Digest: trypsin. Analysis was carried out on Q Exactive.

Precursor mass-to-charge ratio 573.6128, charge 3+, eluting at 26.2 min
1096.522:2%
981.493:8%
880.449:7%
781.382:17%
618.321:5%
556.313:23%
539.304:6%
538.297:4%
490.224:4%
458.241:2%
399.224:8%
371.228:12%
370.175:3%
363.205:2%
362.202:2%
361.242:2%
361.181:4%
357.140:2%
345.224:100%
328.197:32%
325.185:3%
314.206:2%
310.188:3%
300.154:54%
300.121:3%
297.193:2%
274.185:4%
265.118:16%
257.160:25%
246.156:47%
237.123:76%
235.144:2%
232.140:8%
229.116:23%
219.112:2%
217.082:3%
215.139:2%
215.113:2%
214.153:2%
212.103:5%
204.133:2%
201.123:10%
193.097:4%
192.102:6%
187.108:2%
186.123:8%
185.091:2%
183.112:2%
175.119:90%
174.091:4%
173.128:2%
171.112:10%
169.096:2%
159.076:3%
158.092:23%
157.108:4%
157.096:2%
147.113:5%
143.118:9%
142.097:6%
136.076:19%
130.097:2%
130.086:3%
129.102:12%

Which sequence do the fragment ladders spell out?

The precursor, m/z 573.6128 with charge state 3+, has neutral mass 1717.817 Da.

y series (read from the C-terminus; start 19.018, water plus a proton):
y1 175.119: +156.101 = R
y2 246.156: +71.037 = A
y3 361.181: +115.025 = D
y4 490.224: +129.043 = E
y5 618.321: +128.097 = K
y6 781.382: +163.061 = Y
y7 880.449: +99.067 = V
y8 981.493: +101.044 = T
y9 1096.522: +115.029 = D
Last y ion to MH+: 622.30 = unidentified residues

Partial sequence: {622.30}DTVYKEDAR.

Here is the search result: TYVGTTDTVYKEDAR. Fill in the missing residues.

TYVGTT accounts for the 622.30 gap (calc. 622.296).
The peptide's calculated mass is 1717.816 Da.

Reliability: almost certain, 99%
Fragment matches:
internal VG-CO 129.10
immonium Y 136.08
internal VG 157.10
y1-H2O 157.11
y1-NH3 158.09
internal GT 159.08
internal TV-CO 173.13
y1 175.12
internal TV-H2O 183.11
internal TV 201.12
internal TD 217.08
a2 237.12
y2 246.16
b2 265.12
y3 361.18
y4 490.22
y5 618.32
y6 781.38
y7 880.45
y8 981.49
y9 1096.52